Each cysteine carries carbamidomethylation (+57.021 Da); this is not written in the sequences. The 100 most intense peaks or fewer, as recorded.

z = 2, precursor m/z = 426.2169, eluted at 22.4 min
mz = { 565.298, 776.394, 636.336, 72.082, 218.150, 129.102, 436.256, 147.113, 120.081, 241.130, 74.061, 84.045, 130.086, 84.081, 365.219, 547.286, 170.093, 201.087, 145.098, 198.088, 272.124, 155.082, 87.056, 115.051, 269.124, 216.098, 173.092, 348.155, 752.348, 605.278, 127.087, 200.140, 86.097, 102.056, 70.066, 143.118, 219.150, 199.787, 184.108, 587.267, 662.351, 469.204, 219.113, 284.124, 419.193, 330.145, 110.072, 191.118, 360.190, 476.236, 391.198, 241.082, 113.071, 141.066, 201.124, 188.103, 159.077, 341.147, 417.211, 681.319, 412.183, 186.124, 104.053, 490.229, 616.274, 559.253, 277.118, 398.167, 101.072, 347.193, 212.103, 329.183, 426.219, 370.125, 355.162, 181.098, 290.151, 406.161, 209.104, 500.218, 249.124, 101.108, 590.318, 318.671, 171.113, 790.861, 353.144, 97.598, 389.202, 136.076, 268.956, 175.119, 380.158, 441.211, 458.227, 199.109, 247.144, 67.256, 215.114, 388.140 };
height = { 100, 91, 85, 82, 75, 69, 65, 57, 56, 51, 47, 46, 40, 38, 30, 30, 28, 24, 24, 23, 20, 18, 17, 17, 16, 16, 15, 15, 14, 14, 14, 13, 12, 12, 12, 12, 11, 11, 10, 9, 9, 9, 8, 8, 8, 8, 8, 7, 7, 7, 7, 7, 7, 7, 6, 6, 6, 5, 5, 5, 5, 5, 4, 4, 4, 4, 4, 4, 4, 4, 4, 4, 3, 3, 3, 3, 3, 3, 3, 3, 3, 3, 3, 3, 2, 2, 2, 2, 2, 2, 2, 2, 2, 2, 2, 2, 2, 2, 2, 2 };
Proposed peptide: GGTAEAFAK
Match confidence: near certain, 99%
Could also be: none
Modifications: none
Precursor error: +0.9 ppm
Intensity explained: 72%
Bonds covered: 7 of 8
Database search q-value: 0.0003
Protein: Flavodoxin (FUT82_06030, A0A0B7GVF8)
Protein positions: 12-20
Measured neutral mass: 850.419 Da
Residues the ladder does not order: none
Peak annotations:
565.298 → y5
776.394 → y8-H2O
636.336 → y6
218.150 → y2
129.102 → y1-H2O
436.256 → y4
147.113 → y1
120.081 → F immonium
74.061 → T immonium
84.045 → E-H2O immonium
130.086 → y1-NH3
84.081 → K-NH3 immonium
365.219 → y3
547.286 → y5-H2O
201.087 → internal AE
145.098 → internal TA-CO
198.088 → b3-H2O
272.124 → internal AEA
155.082 → internal TA-H2O
87.056 → a2
115.051 → b2
269.124 → b4-H2O
216.098 → b3
173.092 → internal TA
348.155 → internal EAF
200.140 → y2-H2O
102.056 → E immonium
469.204 → b6-H2O
219.113 → internal AF
419.193 → internal AEAF
330.145 → internal EAF-H2O
191.118 → internal AF-CO
360.190 → y7-H2O++
141.066 → internal GT-H2O
201.124 → y2-NH3
188.103 → a3
159.077 → internal GT
417.211 → p-H2O++
616.274 → b7-H2O
398.167 → b5-H2O
426.219 → p++
290.151 → internal AFA
101.108 → K immonium
318.671 → y6++

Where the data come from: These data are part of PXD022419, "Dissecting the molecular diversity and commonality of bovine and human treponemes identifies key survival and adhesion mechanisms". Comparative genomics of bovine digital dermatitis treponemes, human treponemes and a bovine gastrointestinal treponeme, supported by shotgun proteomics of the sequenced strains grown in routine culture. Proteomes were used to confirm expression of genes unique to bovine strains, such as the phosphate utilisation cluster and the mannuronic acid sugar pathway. Sample conditions: organism: Treponema phagedenis; material: cell pellet. enzyme=trypsin. MS/MS acquired on Q Exactive.